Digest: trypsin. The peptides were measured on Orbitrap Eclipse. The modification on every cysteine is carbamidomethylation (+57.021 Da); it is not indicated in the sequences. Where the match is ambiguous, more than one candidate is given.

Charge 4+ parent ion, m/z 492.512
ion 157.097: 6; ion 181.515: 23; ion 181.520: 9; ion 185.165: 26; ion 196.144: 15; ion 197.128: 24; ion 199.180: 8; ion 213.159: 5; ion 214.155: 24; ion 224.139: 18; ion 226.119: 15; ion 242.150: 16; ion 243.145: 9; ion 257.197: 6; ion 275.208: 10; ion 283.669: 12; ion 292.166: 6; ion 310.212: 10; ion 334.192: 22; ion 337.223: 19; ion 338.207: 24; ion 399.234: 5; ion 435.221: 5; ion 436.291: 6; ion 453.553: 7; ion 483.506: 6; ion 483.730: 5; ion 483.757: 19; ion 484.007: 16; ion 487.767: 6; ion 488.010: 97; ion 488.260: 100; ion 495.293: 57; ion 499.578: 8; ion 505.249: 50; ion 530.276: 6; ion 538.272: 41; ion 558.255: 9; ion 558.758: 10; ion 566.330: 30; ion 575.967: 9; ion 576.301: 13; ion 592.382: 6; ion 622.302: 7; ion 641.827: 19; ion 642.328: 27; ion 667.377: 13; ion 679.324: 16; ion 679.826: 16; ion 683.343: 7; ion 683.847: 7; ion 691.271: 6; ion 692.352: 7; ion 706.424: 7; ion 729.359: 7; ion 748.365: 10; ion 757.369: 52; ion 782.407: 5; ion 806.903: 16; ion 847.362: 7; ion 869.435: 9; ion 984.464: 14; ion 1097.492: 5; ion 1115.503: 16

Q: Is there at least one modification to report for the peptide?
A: No, none.

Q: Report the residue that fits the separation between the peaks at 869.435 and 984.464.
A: The gap is 115.029, which matches aspartate (D), residue mass 115.027.

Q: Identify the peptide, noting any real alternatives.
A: QLIVGVNKMDSDTAGYKK (0.99)

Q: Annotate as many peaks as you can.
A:
157.097 internal VG
185.165 internal IV-CO
213.159 internal IV
214.155 a2
224.139 b2-H2O
242.150 b2
243.145 internal NK
257.197 y2-H2O
275.208 y2
283.669 y5^2
292.166 internal YK
334.192 y6^2
337.223 b3-H2O
338.207 b3-NH3
399.234 internal GVNK
435.221 y8^2
436.291 b4-H2O
483.730 y9-H2O^2
488.010 p-H2O^4
488.260 p-NH3^4
495.293 y4
505.249 y14^3
538.272 y15^3
558.255 y10^2
558.758 y10^2 13C
566.330 y5
575.967 y16^3
576.301 y16^3 13C
592.382 b6-H2O
622.302 y11^2
641.827 b12-H2O^2
642.328 b12-H2O^2 13C
667.377 y6
679.324 y12^2
679.826 y12^2 13C
692.352 b13-H2O^2
706.424 b7-H2O
748.365 y14-H2O^2
757.369 y14^2
782.407 y7
806.903 y15^2
869.435 y8
984.464 y9
1097.492 y10-H2O
1115.503 y10

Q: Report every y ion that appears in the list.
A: y2, y4, y5, y6, y7, y8, y9, y10, y11, y12, y14, y15 and y16.

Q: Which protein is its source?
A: Elongation factor Tu, chloroplastic (CHLRE_12g498600v5, A0A2K3D3E1), residues 193 to 210 (shared; other genes: 2).

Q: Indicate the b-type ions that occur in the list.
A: b2.

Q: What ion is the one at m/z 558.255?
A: Peak at m/z 558.255, assigned y10^2: the last 10 residues (MDSDTAGYKK), charge 2+.